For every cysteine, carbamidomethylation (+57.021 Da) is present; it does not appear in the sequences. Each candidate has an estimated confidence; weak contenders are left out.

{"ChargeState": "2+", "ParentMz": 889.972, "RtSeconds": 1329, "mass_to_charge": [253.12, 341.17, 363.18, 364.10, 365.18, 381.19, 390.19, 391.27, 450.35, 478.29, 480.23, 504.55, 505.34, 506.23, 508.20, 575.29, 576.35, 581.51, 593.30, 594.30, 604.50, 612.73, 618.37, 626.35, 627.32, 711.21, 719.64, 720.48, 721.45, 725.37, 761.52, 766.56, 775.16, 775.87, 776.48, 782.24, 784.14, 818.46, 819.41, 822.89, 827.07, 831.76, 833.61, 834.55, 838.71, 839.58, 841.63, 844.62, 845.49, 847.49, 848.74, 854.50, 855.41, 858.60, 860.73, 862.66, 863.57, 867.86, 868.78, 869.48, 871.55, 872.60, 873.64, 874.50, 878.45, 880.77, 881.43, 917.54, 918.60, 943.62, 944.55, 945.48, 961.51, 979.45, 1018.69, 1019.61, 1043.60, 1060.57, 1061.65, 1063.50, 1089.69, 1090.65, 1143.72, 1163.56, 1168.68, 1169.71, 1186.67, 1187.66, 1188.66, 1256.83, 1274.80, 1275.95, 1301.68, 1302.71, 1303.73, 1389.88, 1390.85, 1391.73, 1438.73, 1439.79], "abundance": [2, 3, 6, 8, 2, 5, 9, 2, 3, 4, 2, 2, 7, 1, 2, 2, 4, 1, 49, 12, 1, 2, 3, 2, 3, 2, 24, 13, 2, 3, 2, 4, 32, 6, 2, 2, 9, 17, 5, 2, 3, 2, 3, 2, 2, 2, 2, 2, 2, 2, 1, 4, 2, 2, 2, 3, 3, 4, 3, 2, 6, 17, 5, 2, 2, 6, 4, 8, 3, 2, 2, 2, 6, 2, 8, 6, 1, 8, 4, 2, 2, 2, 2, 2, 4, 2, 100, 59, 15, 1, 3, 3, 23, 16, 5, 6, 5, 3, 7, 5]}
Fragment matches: 1186.67 is y11 | 1187.66 is y11+i | 593.30 is b5 | 775.16 is y14-18(2+) | 1301.68 is y12 | 818.46 is y7 | 1302.71 is y12+i | 594.30 is b5+i | 784.14 is y14(2+) | 390.19 is y3 | 1060.57 is b10 | 917.54 is y8 | 1018.69 is y9 | 1438.73 is y13 | 505.34 is y4 | 961.51 is b9 | 1389.88 is b13 | 819.41 is y7+i | 1439.79 is y13+i | 1390.85 is b13+i | 478.29 is b4 | 1168.68 is y11-18 | 1061.65 is b10+i | 576.35 is b5-17 | 918.60 is y8+i | 618.37 is y5 | 833.61 is y15(2+) | 1274.80 is b12 | 341.17 is b3 | 943.62 is b9-18 | 391.27 is y3+i | 506.23 is y4+i
Leading candidate: LVQHDPATVVTLDSQR (high, 99%)
Explained intensity: 64% | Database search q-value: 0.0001 | Source protein: Kinetoplast ribosomal PPR-repeat containing protein 3 (Tb04.3I12.210, Q583F7) | Residues: 121-136 | Measured neutral mass: 1777.929 Da | Order not fixed by the main ion series: P6-A7, S14-R16

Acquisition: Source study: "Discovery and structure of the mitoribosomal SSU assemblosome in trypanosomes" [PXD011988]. Derived from Trypanosoma brucei brucei TREU927. Recorded for this sample: strain: TREU927; material: affinity-purified mitoribosomal small subunit assembly intermediate. Digestion: trypsin. Acquisition was done on LTQ Orbitrap Elite. Expect fragment mass errors of up to 0.5 m/z.